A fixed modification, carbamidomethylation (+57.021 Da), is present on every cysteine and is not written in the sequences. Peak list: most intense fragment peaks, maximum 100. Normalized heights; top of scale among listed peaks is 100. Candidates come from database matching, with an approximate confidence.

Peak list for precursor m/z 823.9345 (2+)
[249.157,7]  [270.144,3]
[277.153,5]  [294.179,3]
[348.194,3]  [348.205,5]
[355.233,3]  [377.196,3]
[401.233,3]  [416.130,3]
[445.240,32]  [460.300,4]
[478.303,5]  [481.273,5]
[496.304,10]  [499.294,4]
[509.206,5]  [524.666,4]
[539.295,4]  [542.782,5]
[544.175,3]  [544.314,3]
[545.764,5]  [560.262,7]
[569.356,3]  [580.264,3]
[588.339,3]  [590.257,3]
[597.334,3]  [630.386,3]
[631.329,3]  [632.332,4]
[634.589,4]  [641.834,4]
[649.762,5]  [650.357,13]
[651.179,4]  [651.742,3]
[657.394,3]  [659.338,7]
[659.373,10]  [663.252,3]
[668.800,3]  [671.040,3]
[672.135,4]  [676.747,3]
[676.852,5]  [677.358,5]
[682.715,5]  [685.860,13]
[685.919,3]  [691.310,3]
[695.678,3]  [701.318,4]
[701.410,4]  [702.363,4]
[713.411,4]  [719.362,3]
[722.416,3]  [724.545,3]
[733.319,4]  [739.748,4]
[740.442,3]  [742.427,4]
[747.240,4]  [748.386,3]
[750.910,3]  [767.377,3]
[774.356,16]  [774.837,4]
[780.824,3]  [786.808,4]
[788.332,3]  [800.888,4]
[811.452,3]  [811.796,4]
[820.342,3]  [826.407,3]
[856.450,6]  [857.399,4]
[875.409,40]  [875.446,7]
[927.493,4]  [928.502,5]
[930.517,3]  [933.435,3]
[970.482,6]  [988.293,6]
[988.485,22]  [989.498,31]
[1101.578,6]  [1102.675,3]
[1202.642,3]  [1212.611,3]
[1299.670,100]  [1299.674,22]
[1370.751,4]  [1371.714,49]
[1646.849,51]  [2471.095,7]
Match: YLAPTILTDVDPNSK
Match probability: 0.99
Modified residues: none | Elemental formula: C74H119N17O25 | Error: -1.1 ppm | Bond coverage: 11 of 14 | Precursor neutral mass: 1645.854 Da | Stretches of unproven order: Y1-L2, N13-K15
What each peak is: a(2) = 249.157 | internal-APT = 270.144 | b(2) = 277.153 | b(3) = 348.194 | b(4) = 445.240 | y(10)-17^2 = 542.782 | y(5) = 560.262 | y(12)-17^2 = 641.834 | y(6) = 659.338 | b(6) = 659.373 | y(13)-18^2 = 676.852 | y(13)-17^2 = 677.358 | y(13)^2 = 685.860 | y(7) = 774.356 | y(8)-18 = 857.399 | y(8) = 875.409 | y(9)-18 = 970.482 | y(9) = 988.485 | y(10) = 1101.578 | b(11) = 1202.642 | b(12) = 1299.674 | prec = 1646.849

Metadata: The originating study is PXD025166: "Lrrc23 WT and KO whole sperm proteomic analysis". Organism(s): Mus musculus. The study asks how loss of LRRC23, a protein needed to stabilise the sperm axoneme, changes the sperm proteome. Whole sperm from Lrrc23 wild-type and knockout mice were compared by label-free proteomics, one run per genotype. The sample: material: sperm; genotype: Lrrc23 knockout; extract: urea lysate, trypsin digest. Proteins were proteolysed with trypsin. Data acquired on timsTOF Pro.